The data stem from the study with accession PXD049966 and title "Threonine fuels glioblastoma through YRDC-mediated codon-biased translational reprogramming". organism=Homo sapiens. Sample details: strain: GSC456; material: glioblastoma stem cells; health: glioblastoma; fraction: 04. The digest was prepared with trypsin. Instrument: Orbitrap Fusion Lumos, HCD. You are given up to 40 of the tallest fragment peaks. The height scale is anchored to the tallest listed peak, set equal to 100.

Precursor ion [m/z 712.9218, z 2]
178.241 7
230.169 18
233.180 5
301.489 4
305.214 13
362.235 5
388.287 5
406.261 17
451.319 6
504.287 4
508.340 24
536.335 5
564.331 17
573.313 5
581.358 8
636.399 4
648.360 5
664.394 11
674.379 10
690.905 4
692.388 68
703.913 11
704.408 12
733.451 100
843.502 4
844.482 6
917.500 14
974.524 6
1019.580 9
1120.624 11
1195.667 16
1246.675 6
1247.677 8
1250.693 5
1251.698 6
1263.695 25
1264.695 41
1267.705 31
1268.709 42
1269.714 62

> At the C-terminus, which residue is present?
Lysine, written K.

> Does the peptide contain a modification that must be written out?
Yes, the following: a TMTpro tag on the N-terminus and a TMTpro tag on K8.

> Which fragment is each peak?
451.319 -> y1 +K(tmtpro); 508.340 -> y2 +G; 636.399 -> y3 +Q; 733.451 -> y4 +P; 1019.580 -> y7 +GTQ; 406.261 -> b1 +(tmtpro)-T; 564.331 -> b3 +GT; 692.388 -> b4 +Q; 917.500 -> b6 +PQ; 974.524 -> b7 +G; 844.482 -> y5-NH3; 674.379 -> b4-H2O; 536.335 -> a3; 664.394 -> a4; 703.913 -> parent-H2O²⁺; 704.408 -> parent-NH3²⁺; 305.214 -> intact tag

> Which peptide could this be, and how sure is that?
(tmtpro)-TGTQPQGK(tmtpro), 99%

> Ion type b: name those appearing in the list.
b1, b3, b4, b6 and b7.

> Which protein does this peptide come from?
Probable E3 ubiquitin-protein ligase DTX2 (DTX2, Q86UW9), residues 480 to 487.

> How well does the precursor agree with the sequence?
Using the theoretical m/z of 712.9213, one obtains an error of +0.7 ppm.